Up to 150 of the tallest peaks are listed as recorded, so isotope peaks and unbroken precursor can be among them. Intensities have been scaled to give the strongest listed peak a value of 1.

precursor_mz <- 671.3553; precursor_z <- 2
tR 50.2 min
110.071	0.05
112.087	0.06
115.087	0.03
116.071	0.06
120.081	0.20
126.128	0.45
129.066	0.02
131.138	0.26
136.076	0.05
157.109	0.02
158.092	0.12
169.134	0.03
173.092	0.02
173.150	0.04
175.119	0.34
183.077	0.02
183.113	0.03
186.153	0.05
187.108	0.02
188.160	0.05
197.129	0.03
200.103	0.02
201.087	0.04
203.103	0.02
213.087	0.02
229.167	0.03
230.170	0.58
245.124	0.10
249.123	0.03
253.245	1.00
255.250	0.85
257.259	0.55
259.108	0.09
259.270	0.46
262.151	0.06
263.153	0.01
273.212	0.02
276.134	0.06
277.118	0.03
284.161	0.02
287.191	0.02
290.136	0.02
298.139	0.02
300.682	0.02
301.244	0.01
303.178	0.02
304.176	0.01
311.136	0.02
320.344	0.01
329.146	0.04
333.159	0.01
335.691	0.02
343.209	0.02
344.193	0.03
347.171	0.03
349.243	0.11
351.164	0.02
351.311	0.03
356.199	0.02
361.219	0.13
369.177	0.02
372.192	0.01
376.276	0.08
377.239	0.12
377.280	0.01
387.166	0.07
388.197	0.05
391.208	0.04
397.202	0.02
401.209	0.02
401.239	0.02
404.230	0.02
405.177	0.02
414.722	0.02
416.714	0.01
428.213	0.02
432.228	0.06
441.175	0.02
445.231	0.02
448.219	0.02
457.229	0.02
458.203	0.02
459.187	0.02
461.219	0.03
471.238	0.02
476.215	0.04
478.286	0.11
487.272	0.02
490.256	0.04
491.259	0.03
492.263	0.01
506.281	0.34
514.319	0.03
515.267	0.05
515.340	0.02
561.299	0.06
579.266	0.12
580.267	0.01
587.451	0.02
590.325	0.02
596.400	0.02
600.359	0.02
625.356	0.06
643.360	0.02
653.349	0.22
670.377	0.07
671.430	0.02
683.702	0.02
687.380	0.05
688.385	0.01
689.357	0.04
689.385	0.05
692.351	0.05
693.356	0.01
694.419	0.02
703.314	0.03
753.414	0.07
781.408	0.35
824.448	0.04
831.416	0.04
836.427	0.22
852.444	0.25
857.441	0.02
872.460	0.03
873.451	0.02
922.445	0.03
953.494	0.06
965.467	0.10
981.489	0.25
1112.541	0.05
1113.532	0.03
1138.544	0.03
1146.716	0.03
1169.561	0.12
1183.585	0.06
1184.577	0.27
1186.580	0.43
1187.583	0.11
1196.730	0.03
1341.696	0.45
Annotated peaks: 175.119 -> y(1) | 262.151 -> y(2) | 361.219 -> y(3) | 561.299 -> y(5) | 689.357 -> y(6) | 836.427 -> y(7) | 965.467 -> y(8) | 377.239 -> b(1) | 506.281 -> b(2) | 653.349 -> b(3) | 781.408 -> b(4) | 852.444 -> b(5) | 981.489 -> b(6) | 157.109 -> y(1)-H2O | 158.092 -> y(1)-NH3 | 245.124 -> y(2)-NH3 | 343.209 -> y(3)-H2O | 344.193 -> y(3)-NH3 | 349.243 -> a(1) | 478.286 -> a(2) | 625.356 -> a(3) | 753.414 -> a(4) | 824.448 -> a(5) | 953.494 -> a(6) | 1341.696 -> precursor | 311.136 -> int. QAE-H2O | 329.146 -> int. QAE | 347.171 -> int. FQA | 387.166 -> int. EFQ-H2O | 405.177 -> int. EFQ | 428.213 -> int. QAEV | 476.215 -> int. EFQA | 112.087 -> imm R-NH3 | 120.081 -> imm F | 230.170 -> whole tag | 126.128 -> reporter ion | 131.138 -> reporter ion | 263.153 -> y(2) M+1
Peptide call: [TMT6plex]-FEFQAEVSR [0.99]
PTMs: a TMT 6/10/11-plex tag on the N-terminus; Calculated monoisotopic mass: 1340.6928 Da; Mass error: +2.5 ppm; Intensity explained: 45%; Bond coverage: 8 of 8; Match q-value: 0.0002; Taxon: Pisum sativum; Precursor neutral mass: 1340.696 Da; Order not fixed by the main ion series: none

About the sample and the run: The sample was obtained from Lathyrus oleraceus subsp. oleraceus. Conditions of this sample: material: seed protein isolate. Cleavage enzyme: trypsin. Note that the instrument was Q Exactive.